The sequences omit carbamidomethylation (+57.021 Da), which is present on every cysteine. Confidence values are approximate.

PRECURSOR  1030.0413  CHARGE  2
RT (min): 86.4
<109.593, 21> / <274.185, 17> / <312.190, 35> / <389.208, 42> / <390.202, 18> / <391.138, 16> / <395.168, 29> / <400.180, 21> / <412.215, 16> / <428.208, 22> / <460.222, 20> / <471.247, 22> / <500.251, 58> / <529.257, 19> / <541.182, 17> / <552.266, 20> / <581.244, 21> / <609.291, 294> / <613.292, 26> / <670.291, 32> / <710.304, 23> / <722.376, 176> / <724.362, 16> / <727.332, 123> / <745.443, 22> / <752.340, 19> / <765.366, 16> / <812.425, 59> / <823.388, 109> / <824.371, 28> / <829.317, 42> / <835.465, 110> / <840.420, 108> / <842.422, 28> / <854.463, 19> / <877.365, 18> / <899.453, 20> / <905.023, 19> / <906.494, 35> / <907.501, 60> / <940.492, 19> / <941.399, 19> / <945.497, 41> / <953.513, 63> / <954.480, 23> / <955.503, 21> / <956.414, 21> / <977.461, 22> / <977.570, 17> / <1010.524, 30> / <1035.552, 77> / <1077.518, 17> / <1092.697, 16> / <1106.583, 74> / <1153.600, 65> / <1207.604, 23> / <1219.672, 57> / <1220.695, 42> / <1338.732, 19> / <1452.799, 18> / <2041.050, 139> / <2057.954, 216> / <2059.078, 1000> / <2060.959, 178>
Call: AVDNVNNIIAEAIIGYDVR
Chance of being right: 99%
Intensity explained: 62%
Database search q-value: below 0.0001
Observed mass: 2058.068 Da
Residues the ladder does not order: A1-N4, V5-N6, G15-Y16, V18-R19
Fragment annotation:
p+	2059.078
y5+	609.291
y6+	722.376
b7+	727.332
y7+	835.465
b8-NH3+	823.388
b8+	840.420
y9+	1035.552
y10+	1106.583
b11+	1153.600
b9+	953.513
a8+	812.425
y11+	1219.672
y3+	389.208
y8+	906.494
b6+	613.292
b7-NH3+	710.304
b12-NH3+	1207.604
b4+	400.180
y2+	274.185

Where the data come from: Protein cleavage by trypsin.